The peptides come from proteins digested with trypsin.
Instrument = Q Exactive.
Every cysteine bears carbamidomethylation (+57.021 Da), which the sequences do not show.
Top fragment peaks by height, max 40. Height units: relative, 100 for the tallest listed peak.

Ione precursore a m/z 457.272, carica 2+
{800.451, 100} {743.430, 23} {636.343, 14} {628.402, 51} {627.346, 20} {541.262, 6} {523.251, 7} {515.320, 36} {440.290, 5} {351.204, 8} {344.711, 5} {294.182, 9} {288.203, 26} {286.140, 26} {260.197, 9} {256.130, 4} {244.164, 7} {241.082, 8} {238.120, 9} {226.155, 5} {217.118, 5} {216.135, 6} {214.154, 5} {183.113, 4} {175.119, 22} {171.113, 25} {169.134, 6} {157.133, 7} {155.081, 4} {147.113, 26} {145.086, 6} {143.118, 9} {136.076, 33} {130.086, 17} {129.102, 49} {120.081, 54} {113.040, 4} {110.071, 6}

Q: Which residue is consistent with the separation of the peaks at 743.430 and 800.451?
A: Measured gap 57.021 versus residue mass 57.021: a match to glycine (G).

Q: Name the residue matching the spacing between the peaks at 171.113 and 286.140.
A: The two peaks differ by 115.027; this matches aspartate (D), residue mass 115.027.

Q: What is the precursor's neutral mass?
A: Neutral mass: 912.529 Da; formula: (m/z − 1.00728) × 2.

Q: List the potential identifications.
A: IGDLGPTIK
Confidence: very strong
Alternative assignments: none in contention

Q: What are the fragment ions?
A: 129.102 y1-H2O | 130.086 y1-NH3 | 143.118 a2 | 147.113 y1 | 155.081 GP internal | 171.113 b2 | 238.120 GPT-H2O internal | 256.130 GPT internal | 260.197 y2 | 286.140 b3 | 440.290 y4-H2O | 515.320 y5 | 628.402 y6 | 743.430 y7 | 800.451 y8

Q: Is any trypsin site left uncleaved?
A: Missed sites: 0.

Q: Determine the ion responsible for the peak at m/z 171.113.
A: mz=171.113; ion=b2; description=the first 2 residues (IG), charge 1+